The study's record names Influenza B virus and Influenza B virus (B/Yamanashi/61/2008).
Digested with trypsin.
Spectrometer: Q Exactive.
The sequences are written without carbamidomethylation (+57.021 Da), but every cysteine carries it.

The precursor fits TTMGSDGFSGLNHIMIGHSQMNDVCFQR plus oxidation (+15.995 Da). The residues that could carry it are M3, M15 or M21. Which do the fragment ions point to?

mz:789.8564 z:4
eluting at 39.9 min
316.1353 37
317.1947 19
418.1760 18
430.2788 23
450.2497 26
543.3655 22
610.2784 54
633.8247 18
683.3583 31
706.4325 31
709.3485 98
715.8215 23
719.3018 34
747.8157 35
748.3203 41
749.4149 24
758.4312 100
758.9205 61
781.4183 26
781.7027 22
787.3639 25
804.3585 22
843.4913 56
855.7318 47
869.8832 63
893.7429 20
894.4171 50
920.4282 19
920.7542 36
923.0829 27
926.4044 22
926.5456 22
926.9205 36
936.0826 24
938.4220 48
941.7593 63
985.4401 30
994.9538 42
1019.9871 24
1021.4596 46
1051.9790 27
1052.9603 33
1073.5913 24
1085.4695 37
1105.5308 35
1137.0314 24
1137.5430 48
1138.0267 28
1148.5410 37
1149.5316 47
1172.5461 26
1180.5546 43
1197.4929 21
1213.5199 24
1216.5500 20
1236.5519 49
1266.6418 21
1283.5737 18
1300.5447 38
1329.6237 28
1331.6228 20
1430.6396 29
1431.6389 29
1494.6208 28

On the basis of y12++ at 747.8157, y8+ at 1085.4695 and y10+ at 1300.5447, the site that fits is M21, not M15. Looking at y14++ at 869.8832, y25+++ at 941.7593 and y20++ at 1180.5546, the match is with M21, not with M3. The modification is on M21: TTMGSDGFSGLNHIMIGHSQM[+15.9949]NDVCFQR.

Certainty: 0.99
Peak assignments:
b3-H2O+	316.1353
y3+	450.2497
y4+	610.2784
y5+	709.3485
y12-CH4SO++	715.8215
y11++	719.3018
y12++	747.8157
y12++ M+1	748.3203
y20+++	787.3639
y13++	804.3585
y14++	869.8832
y23+++	893.7429
b18-NH3++	920.4282
y7+	938.4220
y25+++	941.7593
y26+++	985.4401
y16++	994.9538
y8-CH4SO+	1021.4596
y17++	1051.9790
y8+	1085.4695
y19++	1137.0314
y19++ M+1	1137.5430
y20-CH4SO++	1148.5410
y20++	1180.5546
y9+	1213.5199
y10-CH4SO+	1236.5519
y10+	1300.5447
y12-CH4SO+	1430.6396
y12-CH4SO+ M+1	1431.6389
y12+	1494.6208